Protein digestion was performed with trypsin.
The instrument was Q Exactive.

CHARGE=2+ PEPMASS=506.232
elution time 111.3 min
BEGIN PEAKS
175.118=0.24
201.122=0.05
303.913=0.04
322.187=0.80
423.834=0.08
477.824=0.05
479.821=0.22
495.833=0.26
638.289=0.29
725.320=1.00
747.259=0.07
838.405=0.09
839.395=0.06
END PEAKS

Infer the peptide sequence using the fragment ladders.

The precursor's neutral mass is 1010.449 Da, given m/z 506.232 and charge 2+.

Beginning at water plus a proton (19.018), read the y ions from the C-terminus:
y1 175.118: +156.100 = R
y2 322.187: +147.069 = F
y(n) 638.289: +316.102 = a gap (residues unknown)
y(n) 725.320: +87.031 = S
y(n) 838.405: +113.085 = L/I
The gap from the last y ion to the whole peptide (MH+) is 173.05, which corresponds to M with the terminal +42.01

So far the sequence reads [+42.0106]-MLS(316.102 Da)FR, with masses in place of the unread parts. I and L are not distinguished.

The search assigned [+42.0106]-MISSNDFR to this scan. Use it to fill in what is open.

SND weighs 316.102, for the gap of 316.102.
Total: 1010.449 Da calculated, 1010.449 Da from the precursor.

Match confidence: 99%
Peak identities: 175.118 = y1; 322.187 = y2; 638.289 = y5; 725.320 = y6; 838.405 = y7; 201.122 = internal-IS